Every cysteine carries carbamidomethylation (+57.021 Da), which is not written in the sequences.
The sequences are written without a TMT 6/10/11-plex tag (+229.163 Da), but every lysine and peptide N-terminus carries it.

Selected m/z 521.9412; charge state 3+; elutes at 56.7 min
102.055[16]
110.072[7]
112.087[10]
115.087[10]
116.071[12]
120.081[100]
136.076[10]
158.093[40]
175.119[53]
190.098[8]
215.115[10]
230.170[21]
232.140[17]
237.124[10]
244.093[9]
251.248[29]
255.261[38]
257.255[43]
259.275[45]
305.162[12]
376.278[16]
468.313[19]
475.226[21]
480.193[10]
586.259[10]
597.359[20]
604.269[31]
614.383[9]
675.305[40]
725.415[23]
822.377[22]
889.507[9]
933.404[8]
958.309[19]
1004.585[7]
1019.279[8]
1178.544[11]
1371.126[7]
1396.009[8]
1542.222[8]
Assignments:
mz,ion
175.12,y1 +R
232.14,y2 +G
475.23,y4 +NE
604.27,y5 +E
675.31,y6 +A
822.38,y7 +F
1178.54,y10 +VEQ
614.38,b3 +RVE
889.51,b5 +QF
158.09,y1-NH3
215.12,y2-NH3
586.26,y5-H2O
933.40,y8-NH3
468.31,b2-NH3
597.36,b3-NH3
725.42,b4-NH3
244.09,EN internal
102.06,immonium E
112.09,immonium R-NH3
120.08,immonium F
230.17,cleaved tag
Candidate peptides: {"RVEQFAENEGR": "confident, 99%"}
Modified residues: only the fixed ones
Molecular formula: C63[13C]4H107N20[15N]O22
Calculated monoisotopic mass: 1562.8004 Da
Backbone bonds with an ion: 8 of 10
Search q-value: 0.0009
Source protein: methylmalonyl-CoA mutase (MGAL_10B076692, A0A8B6HIH7)
Residues: 598-608
Organism: Mytilus galloprovincialis
Observed mass: 1562.802 Da
Order taken from the database: V2-E3, N8-E9

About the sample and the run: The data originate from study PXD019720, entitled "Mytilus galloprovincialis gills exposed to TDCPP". The sample derives from Mytilus galloprovincialis. Sample conditions: run type: fraction series; material: gills; mixed conditions: control, solvent control (acetone) and TDCPP 10 µg/L at 7 and 28 days; extract: high pH reversed-phase peptide fraction; fraction: fraction 1. Proteins were cut into peptides with trypsin. Acquired on LTQ Orbitrap Elite.